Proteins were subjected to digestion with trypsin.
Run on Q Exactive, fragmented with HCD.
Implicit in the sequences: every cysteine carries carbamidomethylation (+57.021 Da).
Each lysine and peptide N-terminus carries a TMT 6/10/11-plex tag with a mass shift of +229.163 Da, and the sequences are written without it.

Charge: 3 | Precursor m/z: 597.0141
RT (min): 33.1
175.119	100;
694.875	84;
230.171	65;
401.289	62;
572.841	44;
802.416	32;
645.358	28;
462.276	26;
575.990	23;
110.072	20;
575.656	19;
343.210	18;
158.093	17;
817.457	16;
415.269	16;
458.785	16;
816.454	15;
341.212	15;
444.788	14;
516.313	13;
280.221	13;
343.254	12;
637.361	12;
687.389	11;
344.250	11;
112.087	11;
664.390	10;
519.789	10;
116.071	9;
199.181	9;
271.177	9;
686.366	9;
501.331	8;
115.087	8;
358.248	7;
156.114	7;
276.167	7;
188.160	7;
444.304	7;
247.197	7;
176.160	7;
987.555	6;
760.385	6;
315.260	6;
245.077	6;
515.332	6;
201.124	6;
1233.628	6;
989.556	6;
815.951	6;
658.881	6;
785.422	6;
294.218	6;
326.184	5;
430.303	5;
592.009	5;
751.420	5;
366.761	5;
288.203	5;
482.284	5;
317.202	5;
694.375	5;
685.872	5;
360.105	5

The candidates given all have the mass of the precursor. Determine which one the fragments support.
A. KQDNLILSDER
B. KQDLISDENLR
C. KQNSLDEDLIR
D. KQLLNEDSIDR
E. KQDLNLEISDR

Choice C, KQNSLDEDLIR. Counting the matched b and y ions gives 3 for A, 5 for B, 15 for C, 3 for D and 3 for E.

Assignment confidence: 99%
Ion assignments: R-NH3 immonium = 112.09, y1-NH3 = 158.09, y1 = 175.12, int. SL = 201.12, cleaved tag = 230.17, int. DE = 245.08, y2-NH3 = 271.18, y2 = 288.20, b1 2+ = 294.22, b2 2+ = 358.25, int. DED = 360.11, y3 = 401.29, b3 2+ = 415.27, b4 2+ = 458.79, b5 2+ = 515.33, y4 = 516.31, b6 2+ = 572.84, b7 2+ = 637.36, y5 = 645.36, b8-H2O 2+ = 685.87, b8-NH3 2+ = 686.37, b8 2+ = 694.88, b9 2+ = 751.42, y6 = 760.39